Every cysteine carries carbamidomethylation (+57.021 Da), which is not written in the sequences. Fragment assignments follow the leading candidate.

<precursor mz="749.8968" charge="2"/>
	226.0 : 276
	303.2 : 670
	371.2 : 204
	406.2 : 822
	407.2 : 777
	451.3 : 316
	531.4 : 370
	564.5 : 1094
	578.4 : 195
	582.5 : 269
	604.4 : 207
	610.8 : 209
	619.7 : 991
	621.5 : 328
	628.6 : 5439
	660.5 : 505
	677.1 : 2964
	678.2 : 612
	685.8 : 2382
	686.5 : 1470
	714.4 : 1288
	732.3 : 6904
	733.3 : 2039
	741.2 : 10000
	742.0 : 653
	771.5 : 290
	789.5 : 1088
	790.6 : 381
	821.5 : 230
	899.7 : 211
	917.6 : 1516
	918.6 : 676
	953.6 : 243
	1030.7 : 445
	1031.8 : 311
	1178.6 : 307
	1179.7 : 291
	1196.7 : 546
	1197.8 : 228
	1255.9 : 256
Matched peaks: 303.2 y2 | 531.4 y4 | 660.5 y5 | 789.5 y6 | 917.6 y7 | 1030.7 y8 | 1255.9 y10 | 628.6 y10²⁺ | 685.8 y11²⁺ | 582.5 b5 | 1196.7 b10 | 771.5 y6-H2O | 899.7 y7-H2O | 619.7 y10-H2O²⁺ | 451.3 b4-H2O | 564.5 b5-H2O | 821.5 b7-H2O | 1178.6 b10-H2O | 741.2 precursor-H2O²⁺ | 790.6 y6 M+1 | 918.6 y7 M+1 | 1031.8 y8 M+1 | 1197.8 b10 M+1
Assignment: ENPQIKEEIDRK (0.99)
Modifications: none | Share of listed intensity explained: 59% | Backbone bonds with an ion: 8 of 11 | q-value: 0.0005

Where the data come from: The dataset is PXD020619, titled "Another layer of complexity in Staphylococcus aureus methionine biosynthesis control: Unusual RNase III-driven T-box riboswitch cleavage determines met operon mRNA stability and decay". The sample analysed here came from Staphylococcus aureus subsp. aureus str. Newman. Conditions of this sample: strain: Newman; material: cells; medium: chemically defined medium without methionine; treatment: methionine addition after methionine deprivation; dose: 10 mM methionine. Digestion protease: trypsin. Fragment tolerance: 0.5 m/z.